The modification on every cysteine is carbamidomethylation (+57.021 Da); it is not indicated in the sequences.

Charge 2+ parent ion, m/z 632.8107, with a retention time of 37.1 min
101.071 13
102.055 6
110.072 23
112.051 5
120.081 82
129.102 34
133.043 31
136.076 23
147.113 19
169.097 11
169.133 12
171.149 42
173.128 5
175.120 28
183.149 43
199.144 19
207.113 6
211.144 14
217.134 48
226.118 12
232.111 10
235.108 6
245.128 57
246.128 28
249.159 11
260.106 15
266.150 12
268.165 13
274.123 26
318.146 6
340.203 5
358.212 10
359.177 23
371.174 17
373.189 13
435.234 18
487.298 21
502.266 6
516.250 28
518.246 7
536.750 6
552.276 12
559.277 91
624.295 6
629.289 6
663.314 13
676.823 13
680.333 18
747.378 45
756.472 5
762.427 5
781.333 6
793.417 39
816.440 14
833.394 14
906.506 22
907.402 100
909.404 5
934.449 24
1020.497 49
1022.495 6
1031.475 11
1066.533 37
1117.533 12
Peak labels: 175.12 [y1], 435.23 [y3], 747.38 [y6], 907.40 [y7], 1020.50 [y8], 1117.53 [y9], 559.28 [y9^2+], 245.13 [b2], 358.21 [b3], 518.25 [b4], 340.20 [b3-18], 217.13 [a2], 624.30 [prec-17^2+], 183.15 [internal PI-28], 211.14 [internal PI], 246.13 [internal IC-28], 274.12 [internal IC], 371.17 [internal PIC], 120.08 [imm(F)], 133.04 [imm(C(cam))], 136.08 [imm(Y)]
Candidate: FPICNPTPYR (prob. 0.99)
Chemical formula: C58H85N15O15S | Calculated monoisotopic mass: 1263.6070 Da | Precursor mass error: -0.1 ppm | Share of listed intensity explained: 54% | Taxon: Homo sapiens | Neutral mass: 1263.607 Da | Residues whose order the peaks leave open: N5-T7, P8-Y9

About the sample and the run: Sample source (organism): Homo sapiens. Enzyme used for proteolysis: trypsin. Fragmentation: HCD.